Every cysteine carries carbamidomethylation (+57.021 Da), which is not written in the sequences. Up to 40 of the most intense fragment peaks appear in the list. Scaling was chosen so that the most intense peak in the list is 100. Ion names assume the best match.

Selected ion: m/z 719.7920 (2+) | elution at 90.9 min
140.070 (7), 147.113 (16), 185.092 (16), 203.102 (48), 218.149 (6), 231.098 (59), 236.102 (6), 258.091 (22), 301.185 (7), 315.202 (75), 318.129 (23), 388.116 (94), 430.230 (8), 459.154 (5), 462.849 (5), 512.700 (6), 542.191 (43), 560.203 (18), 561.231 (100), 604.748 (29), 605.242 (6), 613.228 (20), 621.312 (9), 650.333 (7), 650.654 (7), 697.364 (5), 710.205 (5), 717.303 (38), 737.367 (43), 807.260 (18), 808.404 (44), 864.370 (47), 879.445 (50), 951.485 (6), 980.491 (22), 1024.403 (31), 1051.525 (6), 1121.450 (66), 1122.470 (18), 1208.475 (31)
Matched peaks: 147.113: y1 +K, 218.149: y2 +A, 315.202: y3 +P, 430.230: y4 +D, 717.303: y7 +GDD, 864.370: y8 +F, 1024.403: y9 +C, 512.700: y9^2, 1121.450: y10 +P, 561.231: y10^2, 1208.475: y11 +S, 604.748: y11^2, 231.098: b2 +TQ(deam), 318.129: b3 +S, 203.102: a2, 185.092: int SP, 258.091: int PC
Best match: TQ(deam)SPCFGDDDPAK (prob. 99%)
Formula: C59H87N15O25S | Calculated monoisotopic mass: 1437.5718 Da | Precursor mass error: -1.7 ppm | Explained intensity: 58% | Cleavages seen: 9 of 12 | From protein: Secernin-1 (SCRN1, Q12765) | Location: 320-332 | Measured neutral mass: 1437.569 Da | Order taken from the database: T1-Q2, G7-D9

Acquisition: The sample comes from Homo sapiens. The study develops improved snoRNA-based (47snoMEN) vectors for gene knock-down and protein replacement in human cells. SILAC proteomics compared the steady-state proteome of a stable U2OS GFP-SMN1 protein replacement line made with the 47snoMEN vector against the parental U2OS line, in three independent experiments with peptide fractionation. Conditions of this sample: strain: U2OS; material: whole cell lysate; method: SILAC (light vs heavy arginine), Q Exactive Top10 DDA. The sample was digested using trypsin. Precursor fragmentation: HCD.